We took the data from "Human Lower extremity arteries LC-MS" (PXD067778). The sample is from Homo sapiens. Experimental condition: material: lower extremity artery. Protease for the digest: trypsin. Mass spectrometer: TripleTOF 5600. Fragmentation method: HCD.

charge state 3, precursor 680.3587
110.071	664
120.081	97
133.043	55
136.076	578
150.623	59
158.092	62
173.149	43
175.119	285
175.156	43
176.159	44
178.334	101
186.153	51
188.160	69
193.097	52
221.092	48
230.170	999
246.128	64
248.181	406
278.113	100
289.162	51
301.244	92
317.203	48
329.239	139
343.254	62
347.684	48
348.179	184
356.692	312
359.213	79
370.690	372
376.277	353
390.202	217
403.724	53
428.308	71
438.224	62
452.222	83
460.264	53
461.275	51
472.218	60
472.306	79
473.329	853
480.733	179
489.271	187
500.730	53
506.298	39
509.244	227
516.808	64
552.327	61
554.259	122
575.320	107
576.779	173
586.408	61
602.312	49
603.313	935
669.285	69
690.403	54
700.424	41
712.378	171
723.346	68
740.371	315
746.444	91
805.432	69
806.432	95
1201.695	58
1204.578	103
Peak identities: 376.277 = y1 +K(tmt); 473.329 = y2 +P; 586.408 = y3 +L; 746.444 = y4 +C(cam); 390.202 = b1 +(tmt)-C(cam); 489.271 = b2 +V; 603.313 = b3 +N; 740.371 = b4 +H; 370.690 = b4^2; 452.222 = b5^2 +Y; 480.733 = b6^2 +G; 509.244 = b7^2 +G; 723.346 = b4-NH3; 472.218 = b6-NH3^2; 500.730 = b7-NH3^2; 461.275 = a2; 575.320 = a3; 712.378 = a4; 193.097 = internal YG-CO; 221.092 = internal YG; 278.113 = internal YGG; 110.071 = imm H; 133.043 = imm C(cam); 136.076 = imm Y; 230.170 = whole tag
Peptide matches: {"(tmt)-C(cam)VNHYGGYLC(cam)LPK(tmt)": 0.99}
PTMs: a TMT 6/10/11-plex tag on the N-terminus, carbamidomethylation on C1, carbamidomethylation on C10 and a TMT 6/10/11-plex tag on K13
Elemental formula: C86[13C]8H145N21[15N]2O23S2
Calculated monoisotopic mass: 2038.0534 Da
Precursor mass error: +0.4 ppm
Intensity explained: 65%
Backbone bonds with an ion: 11 of 12
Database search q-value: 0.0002
Order taken from the database: Y8-L9
Probably co-isolated: (tmt)-VVFDDTYDR [z=2] - 175.119 = y1; 428.308 = b2; 554.259 = y4; 669.285 = y5; 690.403 = b4; 805.432 = b5